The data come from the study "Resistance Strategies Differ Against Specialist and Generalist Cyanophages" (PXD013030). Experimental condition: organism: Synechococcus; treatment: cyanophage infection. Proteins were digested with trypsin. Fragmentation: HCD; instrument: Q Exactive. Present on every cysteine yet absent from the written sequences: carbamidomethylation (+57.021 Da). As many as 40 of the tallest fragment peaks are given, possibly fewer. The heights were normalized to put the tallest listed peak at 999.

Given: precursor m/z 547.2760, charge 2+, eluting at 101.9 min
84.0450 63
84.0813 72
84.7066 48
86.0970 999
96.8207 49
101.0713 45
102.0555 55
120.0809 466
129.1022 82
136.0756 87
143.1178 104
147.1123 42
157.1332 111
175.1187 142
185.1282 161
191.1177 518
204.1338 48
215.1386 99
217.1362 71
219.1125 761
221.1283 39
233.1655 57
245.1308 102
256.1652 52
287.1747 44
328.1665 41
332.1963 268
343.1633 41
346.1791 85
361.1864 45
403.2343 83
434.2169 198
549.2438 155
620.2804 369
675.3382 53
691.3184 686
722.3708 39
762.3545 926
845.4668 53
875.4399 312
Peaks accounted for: 175.1187 y1 +R, 434.2169 y3 +VC, 549.2438 y4 +D, 620.2804 y5 +A, 691.3184 y6 +A, 762.3545 y7 +A, 875.4399 y8 +I, 219.1125 b2 +AF, 332.1963 b3 +I, 403.2343 b4 +A, 191.1177 a2, 157.1332 int. IA-CO, 185.1282 int. IA, 256.1652 int. IAA, 86.0970 L/I immonium, 120.0809 F immonium
Plausible peptides:
* AFIAAADVCR | near certain, 99%
Precursor mass error: -1.1 ppm
Matched intensity: 81%
Backbone bonds with an ion: 7 of 9
Residues whose order the peaks leave open: A1-F2, V8-C9